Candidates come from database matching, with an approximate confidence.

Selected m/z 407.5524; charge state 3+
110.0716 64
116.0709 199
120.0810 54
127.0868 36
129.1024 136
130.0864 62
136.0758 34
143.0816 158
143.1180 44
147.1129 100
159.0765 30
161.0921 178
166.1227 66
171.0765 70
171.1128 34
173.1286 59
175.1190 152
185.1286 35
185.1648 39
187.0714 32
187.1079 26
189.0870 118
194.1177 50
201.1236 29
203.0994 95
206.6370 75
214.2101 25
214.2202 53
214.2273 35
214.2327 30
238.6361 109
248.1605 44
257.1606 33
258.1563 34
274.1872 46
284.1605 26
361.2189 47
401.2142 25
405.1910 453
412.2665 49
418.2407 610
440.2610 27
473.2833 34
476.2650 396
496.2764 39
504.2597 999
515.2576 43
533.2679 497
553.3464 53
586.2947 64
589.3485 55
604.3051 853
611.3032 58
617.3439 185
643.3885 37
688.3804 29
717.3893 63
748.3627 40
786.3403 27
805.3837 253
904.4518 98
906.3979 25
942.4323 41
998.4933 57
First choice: RTM[Oxidation]VLADGSVR
Conf.: almost certain
Modifications: oxidation on M3
Molecular formula: C49H89N17O17S
Monoisotopic mass: 1219.6343 Da
Error: +0.9 ppm
Explained intensity: 64%
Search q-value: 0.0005
Measured neutral mass: 1219.635 Da
Fragment matches:
159.0765 → int AD-CO
175.1190 → y1+
185.1286 → int LA
187.0714 → int AD
187.1079 → int SV
203.0994 → b3++
257.1606 → y2-NH3+
258.1563 → b2+
274.1872 → y2+
361.2189 → y3+
401.2142 → y4-NH3+
405.1910 → b3+
418.2407 → y4+
440.2610 → b4-CH4SO+
476.2650 → a4+
504.2597 → b4+
515.2576 → y5-H2O+
533.2679 → y5+
553.3464 → b5-CH4SO+
586.2947 → y6-H2O+
589.3485 → a5+
604.3051 → y6+
617.3439 → b5+
688.3804 → b6+
717.3893 → y7+

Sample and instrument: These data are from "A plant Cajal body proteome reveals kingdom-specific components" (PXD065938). Species of origin: Nicotiana benthamiana. Sample conditions: material: leaf; extract: streptavidin-enriched biotinylated proteins; treatment: biotin labelling; method: Q Exactive HF, top7; pooled peak list. The digestion used trypsin. Note that fragments of known charge are reported as if singly charged.